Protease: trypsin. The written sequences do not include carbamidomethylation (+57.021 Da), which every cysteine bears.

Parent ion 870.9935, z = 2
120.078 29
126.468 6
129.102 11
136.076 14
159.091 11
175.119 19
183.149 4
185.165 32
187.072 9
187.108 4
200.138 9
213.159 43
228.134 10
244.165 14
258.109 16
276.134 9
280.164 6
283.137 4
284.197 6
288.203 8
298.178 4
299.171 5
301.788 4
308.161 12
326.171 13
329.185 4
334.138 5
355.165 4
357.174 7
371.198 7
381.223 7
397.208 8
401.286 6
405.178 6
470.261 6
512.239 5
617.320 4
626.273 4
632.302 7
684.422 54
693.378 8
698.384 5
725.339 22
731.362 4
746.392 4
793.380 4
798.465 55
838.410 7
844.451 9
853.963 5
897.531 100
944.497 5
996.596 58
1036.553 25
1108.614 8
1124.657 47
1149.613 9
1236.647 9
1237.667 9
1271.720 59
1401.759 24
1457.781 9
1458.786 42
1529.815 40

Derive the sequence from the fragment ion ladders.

Converting the precursor at m/z 870.9935 (2+) to neutral mass gives 1739.972 Da.

Reading from the C-terminal end, the y series starts at water plus a proton (19.018):
y1 175.119: +156.101 = R
y2 288.203: +113.084 = L/I
y3 401.286: +113.083 = L/I
y5 684.422: +283.136 = a gap that fits P + W (order open)
y6 798.465: +114.043 = N
y7 897.531: +99.066 = V
y8 996.596: +99.065 = V
y9 1124.657: +128.061 = Q
y10 1271.720: +147.063 = F
y(n) 1457.781: +186.061 = a gap that fits W, or A + D, or E + G (order open)
Beyond the last y ion, up to the whole peptide (MH+): 283.20 = a gap, not read here

From a start of one proton (1.007), the b ions read from the N-terminal end:
b2 213.159: +212.152 = a gap that fits L/I + V (order open)
b3 284.197: +71.038 = A
b(n) 470.261: +186.064 = a gap that fits W, or A + D, or E + G (order open)
b(n) 617.320: +147.059 = F
b(n) 844.451: +227.131 = a gap that fits A + R, or L/I + N, or Q + V (order open)

That gives [gap 212.152]A[gap 186.064]FQVVN[gap 283.136]LLR; these steps do not settle the rest. Leu and Ile weigh the same, so both are written L.

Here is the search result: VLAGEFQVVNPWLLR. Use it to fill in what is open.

212.152: VL, 212.152 by calculation
186.064: GE, 186.064 by calculation
283.136: PW, 283.132 by calculation
Calculated mass 1739.972 Da; observed 1739.972 Da.

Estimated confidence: almost certain
Fragment assignments: imm. F at 120.078, imm. W at 159.091, y1+ at 175.119, a2+ at 185.165, internal-GE at 187.072, internal-QV-CO at 200.138, b2+ at 213.159, internal-QV at 228.134, internal-AGE at 258.109, internal-FQ at 276.134, b3+ at 284.197, y2+ at 288.203, internal-GEF at 334.138, y3+ at 401.286, internal-EFQ at 405.178, b5+ at 470.261, b6+ at 617.320, y5+ at 684.422, y6+ at 798.465, b8+ at 844.451, y7+ at 897.531, y8+ at 996.596, y9+ at 1124.657, y10+ at 1271.720, y12+ at 1457.781